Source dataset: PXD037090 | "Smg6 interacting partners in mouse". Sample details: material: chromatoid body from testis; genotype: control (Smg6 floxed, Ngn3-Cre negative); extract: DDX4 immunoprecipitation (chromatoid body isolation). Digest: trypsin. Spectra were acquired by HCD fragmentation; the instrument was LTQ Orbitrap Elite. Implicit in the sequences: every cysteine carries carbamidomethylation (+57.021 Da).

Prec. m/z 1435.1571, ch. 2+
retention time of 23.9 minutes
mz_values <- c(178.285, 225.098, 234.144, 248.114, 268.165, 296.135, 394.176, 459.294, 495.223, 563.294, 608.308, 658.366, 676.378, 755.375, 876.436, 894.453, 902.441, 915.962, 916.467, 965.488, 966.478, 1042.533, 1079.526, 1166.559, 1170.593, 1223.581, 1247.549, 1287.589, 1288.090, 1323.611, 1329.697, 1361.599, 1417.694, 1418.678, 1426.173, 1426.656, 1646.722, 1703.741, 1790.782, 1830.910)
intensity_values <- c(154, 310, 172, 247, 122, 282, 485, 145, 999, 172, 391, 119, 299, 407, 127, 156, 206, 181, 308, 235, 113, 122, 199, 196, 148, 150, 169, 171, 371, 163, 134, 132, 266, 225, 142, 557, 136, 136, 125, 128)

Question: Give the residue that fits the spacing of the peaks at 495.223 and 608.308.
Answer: Delta = 113.085; match: leucine or isoleucine (L/I) (residue mass 113.084).

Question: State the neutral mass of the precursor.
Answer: 2868.300 Da = 2 × (m/z − 1.00728).

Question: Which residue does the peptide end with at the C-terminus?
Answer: Lysine, written K.

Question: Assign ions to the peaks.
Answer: y2+ = 234.144, y3+ = 394.176, y4+ = 495.223, y5+ = 608.308, y6+ = 755.375, y7+ = 902.441, y10+ = 1247.549, y11+ = 1361.599, y14+ = 1646.722, y15+ = 1703.741, y16+ = 1790.782, y24++ = 1287.589, b2+ = 225.098, b3+ = 296.135, b6+ = 563.294, b7+ = 676.378, b9+ = 894.453, b10+ = 965.488, b11+ = 1079.526, b12+ = 1166.559, b13+ = 1223.581, b7-H2O+ = 658.366, b9-H2O+ = 876.436, precursor-NH3++ = 1426.656, int PGL = 268.165, y24++ M+1 = 1288.090

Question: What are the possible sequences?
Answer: HSAPGLLSMANSGPSTNGCQFFITCSK
Probability correct: 99%
Could also be: none close